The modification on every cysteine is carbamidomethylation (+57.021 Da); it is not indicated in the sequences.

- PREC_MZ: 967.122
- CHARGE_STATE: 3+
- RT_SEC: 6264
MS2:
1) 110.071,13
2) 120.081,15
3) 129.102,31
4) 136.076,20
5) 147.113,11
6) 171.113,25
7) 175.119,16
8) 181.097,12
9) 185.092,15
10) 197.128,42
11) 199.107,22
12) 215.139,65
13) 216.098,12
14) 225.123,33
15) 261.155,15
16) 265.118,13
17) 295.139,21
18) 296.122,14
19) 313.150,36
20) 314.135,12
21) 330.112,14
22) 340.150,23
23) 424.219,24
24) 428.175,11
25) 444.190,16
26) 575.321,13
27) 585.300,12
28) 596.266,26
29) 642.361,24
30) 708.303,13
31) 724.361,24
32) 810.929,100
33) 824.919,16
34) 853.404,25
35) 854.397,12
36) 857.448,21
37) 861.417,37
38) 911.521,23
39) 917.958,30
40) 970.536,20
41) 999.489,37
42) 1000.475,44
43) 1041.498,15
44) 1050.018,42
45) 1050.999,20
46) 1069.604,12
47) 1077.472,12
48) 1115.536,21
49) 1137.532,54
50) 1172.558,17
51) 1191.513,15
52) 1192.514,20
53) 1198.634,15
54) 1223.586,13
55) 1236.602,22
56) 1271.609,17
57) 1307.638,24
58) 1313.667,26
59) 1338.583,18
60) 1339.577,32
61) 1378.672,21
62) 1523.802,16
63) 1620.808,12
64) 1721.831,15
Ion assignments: 147.113 (y1), 261.155 (y2), 424.219 (y3), 596.266 (y5), 724.361 (y6), 853.404 (y7), 1000.475 (y8), 1137.532 (y9), 1236.602 (y10), 1307.638 (y11), 1378.672 (y12), 1721.831 (y15), 861.417 (y15++), 917.958 (y16++), 999.489 (y17++), 1050.018 (y18++), 1115.536 (y19++), 1172.558 (y20++), 1271.609 (y22++), 129.102 (y1-H2O), 1041.498 (y18-NH3++), 225.123 (b2-H2O), 340.150 (b3-H2O), 215.139 (a2), 171.113 (internal AV), 181.097 (internal PT-H2O), 199.107 (internal PT), 216.098 (internal TN), 265.118 (internal TY), 295.139 (internal PTN-H2O), 313.150 (internal PTN), 428.175 (internal DPTN), 444.190 (internal PTNM), 708.303 (internal PTNMTY), 110.071 (immonium H), 120.081 (immonium F), 136.076 (immonium Y)
Proposed peptides:
1) ELDPTNMTYITNQAAVHFEKGDYNK, probability 99%
Modified residues: none; Molecular formula: C127H191N33O43S; Calculated monoisotopic mass: 2898.3494 Da; Explained intensity: 62%; Protein's organism: Mus musculus; Precursor neutral mass: 2898.344 Da; Residues whose order the peaks leave open: E1-D3, P4-T5, T11-Q13, G21-D22
Likely interfering peptide: EPSPPIDEVINTPGVVDR/2 at m/z 967.50, with 175.119 (y1), 314.135 (b3), 642.361 (y6), 857.448 (y8), 970.536 (y9), 1069.604 (y10), 1313.667 (y12), 1523.802 (y14)

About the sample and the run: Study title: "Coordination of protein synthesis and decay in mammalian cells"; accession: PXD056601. The sample material stems from Mus musculus. Digestion of the proteins employed trypsin. The instrument was Orbitrap Exploris 480, and the fragmentation method was HCD.